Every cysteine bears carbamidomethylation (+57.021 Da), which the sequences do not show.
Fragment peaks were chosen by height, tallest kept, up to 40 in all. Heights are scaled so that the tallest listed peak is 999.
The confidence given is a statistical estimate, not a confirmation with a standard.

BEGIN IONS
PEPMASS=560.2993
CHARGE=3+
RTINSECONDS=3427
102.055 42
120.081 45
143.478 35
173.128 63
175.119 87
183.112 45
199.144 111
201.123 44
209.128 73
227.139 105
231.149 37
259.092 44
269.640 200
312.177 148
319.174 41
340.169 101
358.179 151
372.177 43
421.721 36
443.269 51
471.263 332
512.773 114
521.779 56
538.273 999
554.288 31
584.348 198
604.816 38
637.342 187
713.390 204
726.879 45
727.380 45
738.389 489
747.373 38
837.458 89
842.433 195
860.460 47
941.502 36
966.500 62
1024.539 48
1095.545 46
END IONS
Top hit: [Delta:H(2)C(2)]-LSMIIEEVTVPEHR [90%]
Mass error: +0.0 ppm | Intensity explained: 91% | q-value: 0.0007 | Protein match: Condensin complex subunit capg-1 (capg-1, G5EFJ4) | Residues: 140-153 | Organism: Caenorhabditis elegans | Residues the ladder does not order: L1-S2, P11-E12
Peak assignments:
102.06  immonium E
173.13  int(VT-CO)
175.12  y1
183.11  int(VT-H2O)
199.14  a2
201.12  int(VT)
209.13  b2-H2O
227.14  b2
259.09  int(EE)
269.64  y4^2
312.18  y2
319.17  y5^2
340.17  b3-H2O
358.18  b3
372.18  int(IEE)
443.27  a4
471.26  b4
538.27  y4
584.35  b5
604.82  y10^2
637.34  y5
713.39  b6
726.88  y12^2
727.38  y12^2 isotope
738.39  y6
837.46  y7
842.43  b7
941.50  b8
966.50  y8
1024.54  b9-H2O
1095.55  y9

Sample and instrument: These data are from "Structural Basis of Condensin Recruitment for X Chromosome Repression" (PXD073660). Source organism: Caenorhabditis elegans. Sample conditions: treatment: BS3 cross-linking; dose: 0.5 mM BS3; extract: in-gel trypsin digest of cross-linked bands. Digested with trypsin. Instrument = Orbitrap Ascend.